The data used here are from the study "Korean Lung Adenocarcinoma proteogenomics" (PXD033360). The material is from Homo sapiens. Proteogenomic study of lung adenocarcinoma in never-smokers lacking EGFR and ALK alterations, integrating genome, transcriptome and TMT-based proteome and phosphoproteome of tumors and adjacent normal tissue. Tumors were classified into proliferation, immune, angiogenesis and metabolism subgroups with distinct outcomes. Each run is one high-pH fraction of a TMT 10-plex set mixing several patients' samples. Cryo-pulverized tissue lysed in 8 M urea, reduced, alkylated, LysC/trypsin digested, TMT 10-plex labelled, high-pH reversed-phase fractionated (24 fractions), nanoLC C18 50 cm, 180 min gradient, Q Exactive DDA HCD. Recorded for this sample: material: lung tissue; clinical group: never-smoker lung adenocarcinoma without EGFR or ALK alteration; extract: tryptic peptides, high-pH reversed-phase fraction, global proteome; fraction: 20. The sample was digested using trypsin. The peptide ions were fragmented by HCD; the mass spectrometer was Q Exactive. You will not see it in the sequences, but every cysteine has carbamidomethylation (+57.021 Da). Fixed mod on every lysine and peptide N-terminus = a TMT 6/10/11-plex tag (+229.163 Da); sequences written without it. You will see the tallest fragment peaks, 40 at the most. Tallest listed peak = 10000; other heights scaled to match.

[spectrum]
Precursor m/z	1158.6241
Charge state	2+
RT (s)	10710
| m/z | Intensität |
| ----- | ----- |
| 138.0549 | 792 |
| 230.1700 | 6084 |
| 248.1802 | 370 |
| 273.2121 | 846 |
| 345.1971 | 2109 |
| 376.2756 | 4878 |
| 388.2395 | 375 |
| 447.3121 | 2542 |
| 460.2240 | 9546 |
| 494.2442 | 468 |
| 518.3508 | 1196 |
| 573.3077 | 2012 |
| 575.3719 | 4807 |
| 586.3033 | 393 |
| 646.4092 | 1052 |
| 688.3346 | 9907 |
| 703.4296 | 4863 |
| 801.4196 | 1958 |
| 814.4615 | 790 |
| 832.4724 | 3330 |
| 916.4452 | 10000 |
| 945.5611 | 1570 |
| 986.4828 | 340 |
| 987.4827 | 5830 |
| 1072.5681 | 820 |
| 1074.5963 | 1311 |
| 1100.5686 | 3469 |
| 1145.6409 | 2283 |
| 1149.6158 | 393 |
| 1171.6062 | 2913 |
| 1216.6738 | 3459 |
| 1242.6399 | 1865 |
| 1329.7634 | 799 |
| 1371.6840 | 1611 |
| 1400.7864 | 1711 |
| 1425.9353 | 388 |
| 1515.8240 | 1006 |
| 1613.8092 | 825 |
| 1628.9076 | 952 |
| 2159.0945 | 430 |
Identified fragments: 230.1700 intact tag, 345.1971 b1, 376.2756 y1, 447.3121 y2, 460.2240 b2, 518.3508 y3, 573.3077 b3, 575.3719 y4, 646.4092 y5, 688.3346 b4, 703.4296 y6, 801.4196 b5, 814.4615 y7-H2O, 832.4724 y7, 916.4452 b6, 945.5611 y8, 987.4827 b7, 1072.5681 a8, 1074.5963 y9, 1100.5686 b8, 1145.6409 y10, 1149.6158 precursor-H2O++, 1171.6062 b9, 1216.6738 y11, 1242.6399 b10, 1329.7634 y12, 1371.6840 b11, 1400.7864 y13, 1515.8240 y14, 1613.8092 b13, 1628.9076 y15
Best candidate: DDIDLDALAAEIEGAGAAK
Confidence in the match: 99%
Runners-up: -
Modified residues: only the fixed ones
Precursor error: +3.2 ppm
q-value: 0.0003
From protein: Eukaryotic translation initiation factor 5B (EIF5B, O60841)
Protein positions: 15-33
Organism: Homo sapiens
Order not shown by the fragments: none